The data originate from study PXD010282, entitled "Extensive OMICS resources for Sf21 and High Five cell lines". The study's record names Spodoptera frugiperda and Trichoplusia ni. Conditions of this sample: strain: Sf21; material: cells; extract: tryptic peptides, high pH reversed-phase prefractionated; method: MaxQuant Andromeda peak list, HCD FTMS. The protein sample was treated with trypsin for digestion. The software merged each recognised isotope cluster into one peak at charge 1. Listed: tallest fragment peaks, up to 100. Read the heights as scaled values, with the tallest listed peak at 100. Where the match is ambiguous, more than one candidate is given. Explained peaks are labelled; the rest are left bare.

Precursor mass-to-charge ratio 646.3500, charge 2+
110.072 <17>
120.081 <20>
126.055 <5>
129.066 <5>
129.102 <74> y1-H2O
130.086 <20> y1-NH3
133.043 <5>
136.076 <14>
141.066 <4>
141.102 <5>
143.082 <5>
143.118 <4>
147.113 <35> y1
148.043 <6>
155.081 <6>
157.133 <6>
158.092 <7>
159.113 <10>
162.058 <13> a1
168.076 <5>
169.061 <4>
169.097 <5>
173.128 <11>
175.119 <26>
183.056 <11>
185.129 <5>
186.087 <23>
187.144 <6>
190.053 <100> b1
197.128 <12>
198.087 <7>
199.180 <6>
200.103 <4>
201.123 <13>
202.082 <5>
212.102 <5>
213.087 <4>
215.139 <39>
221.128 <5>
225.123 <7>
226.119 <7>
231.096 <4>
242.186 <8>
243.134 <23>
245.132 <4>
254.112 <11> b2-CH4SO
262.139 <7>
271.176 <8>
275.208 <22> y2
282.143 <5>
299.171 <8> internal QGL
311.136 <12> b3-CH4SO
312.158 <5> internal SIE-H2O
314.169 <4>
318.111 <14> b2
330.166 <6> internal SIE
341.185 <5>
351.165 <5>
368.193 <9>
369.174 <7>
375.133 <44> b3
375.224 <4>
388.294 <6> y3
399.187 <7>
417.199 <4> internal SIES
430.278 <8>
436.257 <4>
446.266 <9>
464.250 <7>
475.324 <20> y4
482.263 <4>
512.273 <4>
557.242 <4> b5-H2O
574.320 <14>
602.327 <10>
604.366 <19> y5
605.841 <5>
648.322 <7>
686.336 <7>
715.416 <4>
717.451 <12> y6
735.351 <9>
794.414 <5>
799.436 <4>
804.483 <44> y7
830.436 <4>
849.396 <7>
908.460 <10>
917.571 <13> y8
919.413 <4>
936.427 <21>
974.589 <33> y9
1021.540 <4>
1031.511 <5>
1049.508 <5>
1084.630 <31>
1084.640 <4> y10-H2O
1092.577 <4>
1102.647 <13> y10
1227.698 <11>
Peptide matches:
1. [Acetyl]-M[Oxidation]QGLSIESLKK [50%]
2. [Acetyl]-M[Oxidation]QGLSLESLKK [50%]
The I/L forms fit the peaks equally well.
Precursor neutral mass: 1290.685 Da